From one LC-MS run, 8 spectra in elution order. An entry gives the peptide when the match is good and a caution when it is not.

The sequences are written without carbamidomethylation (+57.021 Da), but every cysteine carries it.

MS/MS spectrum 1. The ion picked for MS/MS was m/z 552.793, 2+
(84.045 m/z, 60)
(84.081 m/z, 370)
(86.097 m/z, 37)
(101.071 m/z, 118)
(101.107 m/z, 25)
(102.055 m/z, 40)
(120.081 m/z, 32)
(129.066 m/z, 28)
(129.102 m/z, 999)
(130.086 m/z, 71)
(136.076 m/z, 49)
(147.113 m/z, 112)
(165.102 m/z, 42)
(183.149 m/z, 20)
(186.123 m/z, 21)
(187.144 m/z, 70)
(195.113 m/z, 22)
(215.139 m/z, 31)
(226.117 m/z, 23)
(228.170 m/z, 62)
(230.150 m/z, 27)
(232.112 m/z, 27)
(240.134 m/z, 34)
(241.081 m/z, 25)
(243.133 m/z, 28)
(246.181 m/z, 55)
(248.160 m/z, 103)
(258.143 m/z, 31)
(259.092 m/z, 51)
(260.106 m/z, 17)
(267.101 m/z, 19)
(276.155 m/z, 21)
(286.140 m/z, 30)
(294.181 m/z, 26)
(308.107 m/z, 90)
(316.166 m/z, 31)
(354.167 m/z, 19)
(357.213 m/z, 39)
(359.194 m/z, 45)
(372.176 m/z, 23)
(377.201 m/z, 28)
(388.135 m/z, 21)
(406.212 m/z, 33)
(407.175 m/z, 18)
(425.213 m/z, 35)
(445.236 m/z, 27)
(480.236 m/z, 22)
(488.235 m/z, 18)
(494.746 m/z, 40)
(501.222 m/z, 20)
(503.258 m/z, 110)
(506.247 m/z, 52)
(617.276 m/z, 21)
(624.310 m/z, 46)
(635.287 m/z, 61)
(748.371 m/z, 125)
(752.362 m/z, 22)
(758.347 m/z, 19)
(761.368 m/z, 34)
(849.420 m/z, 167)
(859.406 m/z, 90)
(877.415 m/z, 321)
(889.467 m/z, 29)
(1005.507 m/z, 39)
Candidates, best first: {"VKENEKTEK": "75%", "something unlisted": "25%"}
Neutral mass: 1103.571 Da
Matched peaks:
147.113	y(1)+
276.155	y(2)+
377.201	y(3)+
748.371	y(6)+
877.415	y(7)+
1005.507	y(8)+
503.258	y(8)++
228.170	b(2)+
357.213	b(3)+
129.102	y(1)-H2O+
130.086	y(1)-NH3+
258.143	y(2)-H2O+
359.194	y(3)-H2O+
859.406	y(7)-H2O+
494.746	y(8)-NH3++
406.212	b(7)-H2O++
488.235	int EKTE
84.045	Imm-E-H2O
84.081	Imm-K-NH3
101.107	Imm-K
102.055	Imm-E

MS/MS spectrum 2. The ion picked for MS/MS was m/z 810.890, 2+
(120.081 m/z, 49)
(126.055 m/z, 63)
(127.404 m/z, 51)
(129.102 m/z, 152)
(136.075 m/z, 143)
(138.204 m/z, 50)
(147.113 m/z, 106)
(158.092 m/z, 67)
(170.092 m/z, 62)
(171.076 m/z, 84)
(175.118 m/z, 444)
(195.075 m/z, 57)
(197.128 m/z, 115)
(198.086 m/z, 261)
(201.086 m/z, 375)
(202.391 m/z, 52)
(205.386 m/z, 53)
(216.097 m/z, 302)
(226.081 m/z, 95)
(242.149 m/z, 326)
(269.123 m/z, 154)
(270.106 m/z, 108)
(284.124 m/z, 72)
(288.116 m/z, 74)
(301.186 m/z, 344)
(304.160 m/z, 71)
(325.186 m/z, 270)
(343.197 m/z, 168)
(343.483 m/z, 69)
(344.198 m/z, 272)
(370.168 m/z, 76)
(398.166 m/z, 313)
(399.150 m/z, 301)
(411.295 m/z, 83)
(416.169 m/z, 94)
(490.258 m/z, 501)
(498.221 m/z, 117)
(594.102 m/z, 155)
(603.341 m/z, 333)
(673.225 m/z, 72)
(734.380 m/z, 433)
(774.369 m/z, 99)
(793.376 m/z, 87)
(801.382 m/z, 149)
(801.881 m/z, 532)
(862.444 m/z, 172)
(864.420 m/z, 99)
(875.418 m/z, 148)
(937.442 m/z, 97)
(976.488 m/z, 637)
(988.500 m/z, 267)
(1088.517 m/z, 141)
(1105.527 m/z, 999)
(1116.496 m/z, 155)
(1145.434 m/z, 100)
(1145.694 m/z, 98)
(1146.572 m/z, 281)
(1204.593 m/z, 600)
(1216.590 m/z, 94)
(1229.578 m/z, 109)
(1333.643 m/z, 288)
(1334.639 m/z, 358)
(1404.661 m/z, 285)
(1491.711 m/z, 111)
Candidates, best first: unknown
Neutral mass: 1619.765 Da

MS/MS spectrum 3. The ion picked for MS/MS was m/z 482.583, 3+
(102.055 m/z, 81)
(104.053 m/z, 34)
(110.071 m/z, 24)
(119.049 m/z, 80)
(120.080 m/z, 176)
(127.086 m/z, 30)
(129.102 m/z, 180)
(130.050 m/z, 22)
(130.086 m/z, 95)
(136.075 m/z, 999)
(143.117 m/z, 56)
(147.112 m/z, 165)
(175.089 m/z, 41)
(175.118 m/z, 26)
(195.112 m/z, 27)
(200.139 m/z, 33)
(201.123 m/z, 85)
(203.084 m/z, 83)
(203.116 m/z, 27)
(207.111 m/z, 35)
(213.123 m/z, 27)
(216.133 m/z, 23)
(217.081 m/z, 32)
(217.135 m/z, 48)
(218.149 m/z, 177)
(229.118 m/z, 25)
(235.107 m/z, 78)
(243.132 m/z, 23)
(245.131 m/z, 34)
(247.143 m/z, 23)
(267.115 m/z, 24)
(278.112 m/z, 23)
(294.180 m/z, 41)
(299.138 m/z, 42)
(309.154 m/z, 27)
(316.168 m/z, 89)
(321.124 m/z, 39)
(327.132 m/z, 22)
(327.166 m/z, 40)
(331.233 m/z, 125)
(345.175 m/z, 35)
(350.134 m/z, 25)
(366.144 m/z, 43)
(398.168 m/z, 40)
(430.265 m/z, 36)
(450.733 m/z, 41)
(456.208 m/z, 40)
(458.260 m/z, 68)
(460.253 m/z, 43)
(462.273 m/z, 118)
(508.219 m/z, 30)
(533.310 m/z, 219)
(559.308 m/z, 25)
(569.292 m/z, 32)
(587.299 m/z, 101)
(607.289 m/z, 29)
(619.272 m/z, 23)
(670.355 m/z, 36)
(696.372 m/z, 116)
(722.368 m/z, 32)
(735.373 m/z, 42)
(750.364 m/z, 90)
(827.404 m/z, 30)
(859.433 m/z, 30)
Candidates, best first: unidentified
Neutral mass: 1444.727 Da

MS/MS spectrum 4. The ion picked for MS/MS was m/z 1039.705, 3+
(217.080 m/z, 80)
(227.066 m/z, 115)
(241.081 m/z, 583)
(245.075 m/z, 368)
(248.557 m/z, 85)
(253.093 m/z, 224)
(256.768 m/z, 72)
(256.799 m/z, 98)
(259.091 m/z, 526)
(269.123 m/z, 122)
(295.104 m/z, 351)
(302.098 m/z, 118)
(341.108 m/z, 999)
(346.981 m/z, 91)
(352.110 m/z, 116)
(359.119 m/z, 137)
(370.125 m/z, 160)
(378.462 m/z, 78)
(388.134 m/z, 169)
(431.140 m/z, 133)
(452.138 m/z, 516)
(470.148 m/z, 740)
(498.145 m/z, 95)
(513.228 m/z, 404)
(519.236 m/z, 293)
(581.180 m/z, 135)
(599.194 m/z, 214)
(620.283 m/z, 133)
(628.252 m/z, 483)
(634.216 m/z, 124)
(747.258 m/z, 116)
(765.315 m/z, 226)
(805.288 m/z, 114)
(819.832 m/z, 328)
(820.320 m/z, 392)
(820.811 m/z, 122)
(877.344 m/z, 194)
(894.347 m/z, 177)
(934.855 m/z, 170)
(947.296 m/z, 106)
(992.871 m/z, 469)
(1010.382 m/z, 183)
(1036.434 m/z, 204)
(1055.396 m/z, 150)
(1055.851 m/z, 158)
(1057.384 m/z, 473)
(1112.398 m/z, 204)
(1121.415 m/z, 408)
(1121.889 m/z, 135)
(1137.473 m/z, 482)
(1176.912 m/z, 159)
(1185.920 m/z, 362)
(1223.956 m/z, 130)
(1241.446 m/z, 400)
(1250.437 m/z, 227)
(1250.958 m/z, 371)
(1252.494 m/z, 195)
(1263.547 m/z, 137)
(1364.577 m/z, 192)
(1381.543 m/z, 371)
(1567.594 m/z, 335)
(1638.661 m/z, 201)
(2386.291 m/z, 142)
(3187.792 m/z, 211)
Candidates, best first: unassigned
Neutral mass: 3116.093 Da

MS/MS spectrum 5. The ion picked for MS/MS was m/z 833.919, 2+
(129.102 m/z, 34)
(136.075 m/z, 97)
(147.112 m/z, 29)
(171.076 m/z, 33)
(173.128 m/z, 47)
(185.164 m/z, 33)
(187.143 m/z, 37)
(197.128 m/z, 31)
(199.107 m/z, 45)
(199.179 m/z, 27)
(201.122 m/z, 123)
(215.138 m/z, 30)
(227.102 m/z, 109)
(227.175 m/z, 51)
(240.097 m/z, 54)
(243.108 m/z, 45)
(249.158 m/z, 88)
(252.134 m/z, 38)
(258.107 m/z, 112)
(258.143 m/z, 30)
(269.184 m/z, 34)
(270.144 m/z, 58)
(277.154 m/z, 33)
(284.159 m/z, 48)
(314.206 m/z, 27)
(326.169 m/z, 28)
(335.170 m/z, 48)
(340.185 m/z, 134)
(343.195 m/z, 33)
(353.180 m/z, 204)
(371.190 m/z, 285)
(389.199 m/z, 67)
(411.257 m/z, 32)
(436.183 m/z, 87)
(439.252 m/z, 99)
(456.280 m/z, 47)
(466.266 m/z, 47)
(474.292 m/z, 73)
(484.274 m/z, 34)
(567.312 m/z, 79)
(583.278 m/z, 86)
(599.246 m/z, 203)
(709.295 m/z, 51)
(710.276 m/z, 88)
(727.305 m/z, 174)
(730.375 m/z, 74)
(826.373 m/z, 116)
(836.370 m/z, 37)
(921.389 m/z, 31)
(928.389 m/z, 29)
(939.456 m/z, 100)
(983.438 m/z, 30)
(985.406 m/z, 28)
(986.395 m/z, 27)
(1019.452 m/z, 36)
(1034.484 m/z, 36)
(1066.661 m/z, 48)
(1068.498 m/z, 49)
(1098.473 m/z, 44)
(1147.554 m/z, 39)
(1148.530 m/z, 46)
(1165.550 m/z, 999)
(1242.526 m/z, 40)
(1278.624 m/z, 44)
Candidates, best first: unknown
Neutral mass: 1665.823 Da

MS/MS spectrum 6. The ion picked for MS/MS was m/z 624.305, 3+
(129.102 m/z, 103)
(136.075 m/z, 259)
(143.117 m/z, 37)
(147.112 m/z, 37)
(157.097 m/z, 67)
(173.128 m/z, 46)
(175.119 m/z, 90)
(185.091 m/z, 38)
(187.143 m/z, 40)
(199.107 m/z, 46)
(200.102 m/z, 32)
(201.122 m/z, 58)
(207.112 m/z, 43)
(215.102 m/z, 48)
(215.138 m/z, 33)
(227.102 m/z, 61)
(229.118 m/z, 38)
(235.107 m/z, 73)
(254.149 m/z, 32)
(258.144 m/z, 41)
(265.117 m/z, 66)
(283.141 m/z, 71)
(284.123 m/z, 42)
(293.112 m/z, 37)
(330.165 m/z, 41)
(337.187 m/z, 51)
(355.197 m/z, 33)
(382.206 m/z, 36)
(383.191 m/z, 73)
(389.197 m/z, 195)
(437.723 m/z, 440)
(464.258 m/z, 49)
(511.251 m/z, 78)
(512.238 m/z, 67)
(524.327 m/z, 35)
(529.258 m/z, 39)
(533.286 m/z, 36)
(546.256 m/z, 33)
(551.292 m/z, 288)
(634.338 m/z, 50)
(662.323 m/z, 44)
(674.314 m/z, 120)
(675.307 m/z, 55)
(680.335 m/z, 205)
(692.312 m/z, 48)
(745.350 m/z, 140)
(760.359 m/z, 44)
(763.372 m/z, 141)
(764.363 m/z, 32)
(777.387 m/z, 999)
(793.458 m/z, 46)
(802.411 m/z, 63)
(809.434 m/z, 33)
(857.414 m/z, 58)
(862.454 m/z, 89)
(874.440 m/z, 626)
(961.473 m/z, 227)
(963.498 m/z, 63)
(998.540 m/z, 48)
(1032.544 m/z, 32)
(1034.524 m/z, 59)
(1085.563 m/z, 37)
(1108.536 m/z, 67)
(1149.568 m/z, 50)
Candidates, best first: unknown
Neutral mass: 1869.893 Da

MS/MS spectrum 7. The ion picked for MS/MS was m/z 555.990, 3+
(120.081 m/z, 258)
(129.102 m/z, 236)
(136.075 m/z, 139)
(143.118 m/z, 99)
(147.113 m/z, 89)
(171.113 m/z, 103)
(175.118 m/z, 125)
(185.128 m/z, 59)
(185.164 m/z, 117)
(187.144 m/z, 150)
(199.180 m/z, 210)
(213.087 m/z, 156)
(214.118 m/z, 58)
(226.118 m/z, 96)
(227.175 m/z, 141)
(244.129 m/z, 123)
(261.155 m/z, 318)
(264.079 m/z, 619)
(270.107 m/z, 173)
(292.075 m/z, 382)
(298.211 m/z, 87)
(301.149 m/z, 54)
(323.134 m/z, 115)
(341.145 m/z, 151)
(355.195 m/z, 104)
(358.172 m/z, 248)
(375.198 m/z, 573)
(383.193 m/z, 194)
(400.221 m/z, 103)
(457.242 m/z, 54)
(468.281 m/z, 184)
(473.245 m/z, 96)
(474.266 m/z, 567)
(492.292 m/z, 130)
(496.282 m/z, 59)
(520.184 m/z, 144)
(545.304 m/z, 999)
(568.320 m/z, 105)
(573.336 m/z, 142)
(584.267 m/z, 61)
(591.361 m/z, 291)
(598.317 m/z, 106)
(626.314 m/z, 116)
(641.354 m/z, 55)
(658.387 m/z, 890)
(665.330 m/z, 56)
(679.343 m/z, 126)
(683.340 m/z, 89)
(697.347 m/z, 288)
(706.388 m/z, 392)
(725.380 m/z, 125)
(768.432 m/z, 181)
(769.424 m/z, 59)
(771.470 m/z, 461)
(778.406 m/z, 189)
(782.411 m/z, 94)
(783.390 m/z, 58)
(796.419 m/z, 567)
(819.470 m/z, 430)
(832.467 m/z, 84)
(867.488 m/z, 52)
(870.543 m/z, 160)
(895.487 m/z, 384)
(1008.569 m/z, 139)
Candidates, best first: no reliable match
Neutral mass: 1664.948 Da

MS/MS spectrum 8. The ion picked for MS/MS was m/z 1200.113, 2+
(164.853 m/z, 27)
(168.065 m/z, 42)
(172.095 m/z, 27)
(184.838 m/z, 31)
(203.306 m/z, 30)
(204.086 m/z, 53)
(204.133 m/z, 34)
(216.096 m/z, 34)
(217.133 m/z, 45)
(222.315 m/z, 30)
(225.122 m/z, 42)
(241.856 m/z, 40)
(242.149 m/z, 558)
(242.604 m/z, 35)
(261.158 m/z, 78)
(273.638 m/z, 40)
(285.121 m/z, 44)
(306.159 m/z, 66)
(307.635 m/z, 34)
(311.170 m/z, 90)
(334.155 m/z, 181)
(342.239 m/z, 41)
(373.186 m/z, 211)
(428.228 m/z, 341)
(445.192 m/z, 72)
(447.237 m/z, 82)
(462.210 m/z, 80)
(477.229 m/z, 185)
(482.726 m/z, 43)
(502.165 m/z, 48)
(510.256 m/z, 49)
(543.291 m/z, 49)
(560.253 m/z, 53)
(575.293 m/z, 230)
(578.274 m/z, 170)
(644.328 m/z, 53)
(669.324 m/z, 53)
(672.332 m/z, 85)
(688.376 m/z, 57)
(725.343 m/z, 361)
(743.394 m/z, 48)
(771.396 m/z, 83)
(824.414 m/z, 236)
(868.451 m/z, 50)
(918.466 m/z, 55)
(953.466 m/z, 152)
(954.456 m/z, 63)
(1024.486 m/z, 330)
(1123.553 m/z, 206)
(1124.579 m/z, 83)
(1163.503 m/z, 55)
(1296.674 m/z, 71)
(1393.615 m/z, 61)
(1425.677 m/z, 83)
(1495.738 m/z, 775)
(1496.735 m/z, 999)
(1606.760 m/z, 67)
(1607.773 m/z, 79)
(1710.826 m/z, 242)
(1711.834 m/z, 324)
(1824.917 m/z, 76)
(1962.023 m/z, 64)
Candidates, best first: no peptide assigned
Neutral mass: 2398.211 Da

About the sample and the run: Organism(s): Mytilus edulis. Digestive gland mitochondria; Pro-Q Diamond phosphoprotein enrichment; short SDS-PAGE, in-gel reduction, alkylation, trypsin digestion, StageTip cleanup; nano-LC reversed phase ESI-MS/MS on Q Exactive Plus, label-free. Sample details: material: digestive gland mitochondria; extract: phosphoprotein enrichment; treatment: hypoxia-reoxygenation (10 min anoxia, 15 min reoxygenation). Proteins were subjected to digestion with trypsin.